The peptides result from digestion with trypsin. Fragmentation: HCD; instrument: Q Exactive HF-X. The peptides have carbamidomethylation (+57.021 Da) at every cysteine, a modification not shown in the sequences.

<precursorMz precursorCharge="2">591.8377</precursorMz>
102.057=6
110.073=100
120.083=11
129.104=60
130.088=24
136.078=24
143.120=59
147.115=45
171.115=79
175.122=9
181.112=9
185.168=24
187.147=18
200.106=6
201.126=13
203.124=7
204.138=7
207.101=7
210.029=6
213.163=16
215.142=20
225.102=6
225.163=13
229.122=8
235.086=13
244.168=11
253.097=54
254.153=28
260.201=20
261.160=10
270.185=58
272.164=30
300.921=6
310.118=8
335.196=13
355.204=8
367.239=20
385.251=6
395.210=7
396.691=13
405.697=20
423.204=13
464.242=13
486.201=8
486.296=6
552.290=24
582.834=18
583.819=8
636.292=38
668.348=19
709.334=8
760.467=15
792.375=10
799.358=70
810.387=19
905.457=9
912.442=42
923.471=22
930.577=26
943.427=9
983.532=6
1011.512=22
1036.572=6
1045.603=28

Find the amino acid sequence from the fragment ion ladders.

The precursor at m/z 591.8377, charge 2+, has a neutral mass of 1181.661 Da.

Stepping through the y ions from the C-terminus, beginning from water plus a proton (19.018):
y1 147.115: +128.097 = K
y2 260.201: +113.086 = L/I
y? 760.467: +500.266 = residues left unassigned
y? 930.577: +170.110 = a gap that may be A + V, or G + L/I (this step gives no order)
y? 1045.603: +115.026 = D
Spacing between the final y ion and MH+: 137.07 = H

b-ion ladder, read starting at the N-terminus, from a single proton (1.007):
b2 253.097: +252.090 = a gap that may be D + H (this step gives no order)
b3 310.118: +57.021 = G
b4 423.204: +113.086 = L/I
b? 709.334: +286.130 = residues left unassigned
b? 810.387: +101.053 = T
b? 923.471: +113.084 = L/I
What is left from the last b ion to MH+ less water: 241.19 = a gap that may be K + L/I (this step gives no order)

That gives HDGL[gap 286.130]TLLK; these steps do not settle the rest. Leu and Ile weigh the same, so both are written L.

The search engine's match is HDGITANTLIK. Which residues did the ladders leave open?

TAN weighs 286.128, for the gap of 286.130.
Total: 1181.640 Da calculated, 1181.661 Da from the precursor.

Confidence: very high, 99%
Fragment matches: 110.073 Imm-H; 129.104 y1-18; 130.088 y1-17; 147.115 y1; 225.102 a2; 235.086 b2-18; 253.097 b2; 254.153 int. GIT-18; 260.201 y2; 272.164 int. GIT; 310.118 b3; 395.210 a4; 396.691 b8-18^2; 405.697 b8^2; 423.204 b4; 582.834 precursor-18^2; 709.334 b7; 760.467 y7; 792.375 b8-18; 810.387 b8; 905.457 b9-18; 923.471 b9; 930.577 y9; 1045.603 y10